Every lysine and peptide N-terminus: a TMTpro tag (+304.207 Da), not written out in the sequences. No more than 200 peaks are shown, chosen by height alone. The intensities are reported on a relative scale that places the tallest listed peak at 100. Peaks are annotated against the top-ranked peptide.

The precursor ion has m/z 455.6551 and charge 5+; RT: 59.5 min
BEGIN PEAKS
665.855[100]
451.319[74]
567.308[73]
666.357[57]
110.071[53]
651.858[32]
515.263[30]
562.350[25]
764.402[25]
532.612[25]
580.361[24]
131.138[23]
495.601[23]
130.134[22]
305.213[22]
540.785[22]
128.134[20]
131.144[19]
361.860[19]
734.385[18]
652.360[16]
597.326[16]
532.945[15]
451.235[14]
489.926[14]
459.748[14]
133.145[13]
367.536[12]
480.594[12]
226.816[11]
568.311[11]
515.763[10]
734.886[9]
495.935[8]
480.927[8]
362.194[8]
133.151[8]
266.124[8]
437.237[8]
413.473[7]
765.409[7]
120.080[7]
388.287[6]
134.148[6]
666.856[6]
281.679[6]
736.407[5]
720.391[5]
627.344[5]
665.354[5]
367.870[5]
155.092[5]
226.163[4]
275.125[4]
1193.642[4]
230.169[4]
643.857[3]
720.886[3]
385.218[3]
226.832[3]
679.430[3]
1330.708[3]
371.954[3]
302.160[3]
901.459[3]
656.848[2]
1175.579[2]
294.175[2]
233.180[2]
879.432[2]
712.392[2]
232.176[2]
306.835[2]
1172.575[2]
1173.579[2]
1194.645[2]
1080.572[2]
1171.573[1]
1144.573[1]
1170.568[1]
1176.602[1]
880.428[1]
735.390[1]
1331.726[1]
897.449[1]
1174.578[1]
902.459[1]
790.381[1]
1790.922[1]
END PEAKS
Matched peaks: 451.319 -> y1 +K; 226.163 -> y1(2+); 580.361 -> y2 +E; 679.430 -> y3 +V; 567.308 -> b2 +FD; 1080.572 -> b6; 540.785 -> b6(2+); 1193.642 -> b7 +L; 597.326 -> b7(2+); 1330.708 -> b8 +H; 665.855 -> b8(2+); 734.385 -> b9(2+) +H; 489.926 -> b9(3+); 532.612 -> b10(3+) +Q; 562.350 -> y2-18; 281.679 -> y2-18(2+); 656.848 -> b8-18(2+); 266.124 -> HQ internal; 275.125 -> HH internal; 385.218 -> DLR internal; 110.071 -> H immonium; 120.080 -> F immonium; 305.213 -> whole tag; 128.134 -> reporter; 130.134 -> reporter; 131.138 -> reporter; 131.144 -> reporter; 133.145 -> reporter; 133.151 -> reporter; 134.148 -> reporter; 532.945 -> b10(3+) iso1; 568.311 -> b2 iso1; 666.357 -> b8(2+) iso1; 666.856 -> b8(2+) iso2; 734.886 -> b9(2+) iso1; 735.390 -> b9(2+) iso2; 1194.645 -> b7 iso1
Best match: FDLRDELHHQVEK
Confidence: secure
PTMs: only the fixed ones
Chemical formula: C89[13C]14H162N24[15N]4O29
Theoretical neutral mass: 2273.2414 Da
Mass error: -1.0 ppm
Share of listed intensity explained: 67%
Residues whose order the peaks leave open: F1-D2, L3-E6

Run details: Protease used: trypsin. Measurements were performed with Orbitrap Fusion Lumos as the instrument.